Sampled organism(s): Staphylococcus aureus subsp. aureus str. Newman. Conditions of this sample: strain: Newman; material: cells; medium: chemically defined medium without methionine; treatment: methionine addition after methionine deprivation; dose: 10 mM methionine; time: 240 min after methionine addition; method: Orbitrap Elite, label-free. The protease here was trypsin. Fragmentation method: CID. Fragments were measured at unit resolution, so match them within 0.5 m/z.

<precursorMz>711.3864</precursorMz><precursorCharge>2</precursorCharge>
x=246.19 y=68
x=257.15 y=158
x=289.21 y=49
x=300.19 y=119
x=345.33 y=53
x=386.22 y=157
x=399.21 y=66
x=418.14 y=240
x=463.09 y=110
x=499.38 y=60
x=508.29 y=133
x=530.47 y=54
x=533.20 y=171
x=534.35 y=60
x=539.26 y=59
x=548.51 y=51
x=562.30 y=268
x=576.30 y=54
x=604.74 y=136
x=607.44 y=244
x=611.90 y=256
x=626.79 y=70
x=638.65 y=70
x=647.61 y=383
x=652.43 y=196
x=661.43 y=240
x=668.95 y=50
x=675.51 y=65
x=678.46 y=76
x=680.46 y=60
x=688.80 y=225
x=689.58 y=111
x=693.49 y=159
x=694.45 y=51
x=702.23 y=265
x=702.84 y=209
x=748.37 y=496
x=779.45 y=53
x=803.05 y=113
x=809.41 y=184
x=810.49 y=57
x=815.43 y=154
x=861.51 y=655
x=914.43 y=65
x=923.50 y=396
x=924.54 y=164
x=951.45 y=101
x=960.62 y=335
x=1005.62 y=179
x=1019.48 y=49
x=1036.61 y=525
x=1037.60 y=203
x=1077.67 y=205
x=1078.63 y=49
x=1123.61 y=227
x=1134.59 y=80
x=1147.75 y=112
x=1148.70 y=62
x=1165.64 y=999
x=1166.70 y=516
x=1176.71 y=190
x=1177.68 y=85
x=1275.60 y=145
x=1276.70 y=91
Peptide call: [Carbamidomethyl]-AKELNSDVYVVK (confidence 65%) or AK[Carbamidomethyl]ELNSDVYVVK (confidence 10%)
The site of the modification is ambiguous.
Ion assignments, assuming the first:
x=246.19 y=68 y2
x=257.15 y=158 b2
x=289.21 y=49 n/a
x=300.19 y=119 n/a
x=345.33 y=53 y3
x=386.22 y=157 b3
x=399.21 y=66 n/a
x=418.14 y=240 n/a
x=463.09 y=110 n/a
x=499.38 y=60 b4
x=508.29 y=133 y4
x=530.47 y=54 n/a
x=533.20 y=171 n/a
x=534.35 y=60 n/a
x=539.26 y=59 b9²⁺
x=548.51 y=51 n/a
x=562.30 y=268 n/a
x=576.30 y=54 n/a
x=604.74 y=136 n/a
x=607.44 y=244 y5
x=611.90 y=256 n/a
x=626.79 y=70 n/a
x=638.65 y=70 n/a
x=647.61 y=383 y11²⁺
x=652.43 y=196 n/a
x=661.43 y=240 n/a
x=668.95 y=50 n/a
x=675.51 y=65 n/a
x=678.46 y=76 n/a
x=680.46 y=60 n/a
x=688.80 y=225 n/a
x=689.58 y=111 n/a
x=693.49 y=159 n/a
x=694.45 y=51 n/a
x=702.23 y=265 precursor-H2O²⁺
x=702.84 y=209 n/a
x=748.37 y=496 n/a
x=779.45 y=53 n/a
x=803.05 y=113 n/a
x=809.41 y=184 y7
x=810.49 y=57 y7 iso1
x=815.43 y=154 b7
x=861.51 y=655 n/a
x=914.43 y=65 b8
x=923.50 y=396 y8
x=924.54 y=164 y8 iso1
x=951.45 y=101 n/a
x=960.62 y=335 n/a
x=1005.62 y=179 n/a
x=1019.48 y=49 y9-NH3
x=1036.61 y=525 y9
x=1037.60 y=203 y9 iso1
x=1077.67 y=205 b9
x=1078.63 y=49 b9 iso1
x=1123.61 y=227 n/a
x=1134.59 y=80 n/a
x=1147.75 y=112 n/a
x=1148.70 y=62 n/a
x=1165.64 y=999 y10
x=1166.70 y=516 y10 iso1
x=1176.71 y=190 b10
x=1177.68 y=85 b10 iso1
x=1275.60 y=145 b11
x=1276.70 y=91 n/a